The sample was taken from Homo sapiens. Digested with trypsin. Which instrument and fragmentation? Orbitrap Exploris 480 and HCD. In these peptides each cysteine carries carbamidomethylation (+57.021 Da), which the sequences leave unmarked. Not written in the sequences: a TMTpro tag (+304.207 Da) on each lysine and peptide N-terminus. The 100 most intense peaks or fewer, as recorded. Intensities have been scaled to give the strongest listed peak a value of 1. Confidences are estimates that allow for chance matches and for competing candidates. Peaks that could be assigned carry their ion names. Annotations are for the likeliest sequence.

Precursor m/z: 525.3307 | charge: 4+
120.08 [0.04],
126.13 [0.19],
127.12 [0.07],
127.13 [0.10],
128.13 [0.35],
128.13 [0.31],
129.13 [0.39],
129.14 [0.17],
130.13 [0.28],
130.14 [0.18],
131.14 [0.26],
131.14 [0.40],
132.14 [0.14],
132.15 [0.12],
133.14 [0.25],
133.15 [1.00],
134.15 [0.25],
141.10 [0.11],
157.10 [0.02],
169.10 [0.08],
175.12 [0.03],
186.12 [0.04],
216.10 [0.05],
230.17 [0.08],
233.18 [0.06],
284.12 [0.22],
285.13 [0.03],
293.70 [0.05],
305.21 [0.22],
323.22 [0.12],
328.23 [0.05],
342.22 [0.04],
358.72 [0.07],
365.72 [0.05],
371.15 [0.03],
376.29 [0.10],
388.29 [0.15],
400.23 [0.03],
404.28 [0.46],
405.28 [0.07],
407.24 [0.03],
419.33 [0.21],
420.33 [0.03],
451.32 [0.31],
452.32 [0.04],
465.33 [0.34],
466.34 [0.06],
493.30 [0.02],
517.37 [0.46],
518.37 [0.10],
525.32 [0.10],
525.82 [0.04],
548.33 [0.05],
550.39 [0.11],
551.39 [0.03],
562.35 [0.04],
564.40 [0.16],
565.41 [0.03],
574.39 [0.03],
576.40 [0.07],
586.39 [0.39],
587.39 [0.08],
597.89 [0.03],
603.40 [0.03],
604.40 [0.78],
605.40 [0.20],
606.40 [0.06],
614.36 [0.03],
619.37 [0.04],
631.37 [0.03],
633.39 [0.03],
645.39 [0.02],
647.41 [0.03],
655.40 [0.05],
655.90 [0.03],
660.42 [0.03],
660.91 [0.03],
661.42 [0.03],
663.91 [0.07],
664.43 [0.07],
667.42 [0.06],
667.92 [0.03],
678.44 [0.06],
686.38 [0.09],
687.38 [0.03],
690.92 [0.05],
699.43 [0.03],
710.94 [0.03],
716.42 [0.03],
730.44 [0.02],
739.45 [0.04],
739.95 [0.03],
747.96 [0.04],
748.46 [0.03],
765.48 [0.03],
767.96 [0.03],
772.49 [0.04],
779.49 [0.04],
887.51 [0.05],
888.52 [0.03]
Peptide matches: not identified